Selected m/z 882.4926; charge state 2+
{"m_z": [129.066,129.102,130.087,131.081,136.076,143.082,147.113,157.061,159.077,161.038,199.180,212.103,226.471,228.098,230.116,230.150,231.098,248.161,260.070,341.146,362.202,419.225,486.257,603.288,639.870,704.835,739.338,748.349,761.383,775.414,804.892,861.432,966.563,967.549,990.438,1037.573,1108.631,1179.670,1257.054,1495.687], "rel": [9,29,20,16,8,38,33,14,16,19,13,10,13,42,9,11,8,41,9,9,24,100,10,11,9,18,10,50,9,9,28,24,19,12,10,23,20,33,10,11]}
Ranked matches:
1. TLAEAVAAAGHNLVVTAR: 0.90
PTMs: none; Error: +0.9 ppm; Intensity explained: 15%; Residues the ladder does not order: T1-L2, A3-A5, G10-R18
Fragment ions: 966.56 is y(9), 1037.57 is y(10), 1108.63 is y(11), 1179.67 is y(12), 639.87 is y(13)^2, 775.41 is y(16)^2, 486.26 is b(5)

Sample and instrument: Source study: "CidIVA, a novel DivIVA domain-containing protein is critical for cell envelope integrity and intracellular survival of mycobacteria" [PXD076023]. Experimental condition: organism: Mycobacterium smegmatis; material: cell lysate immunoprecipitate; treatment: anti-FLAG pull-down; time: 12 h growth. The peptides come from proteins digested with trypsin. Measured on orbitrap (HCD).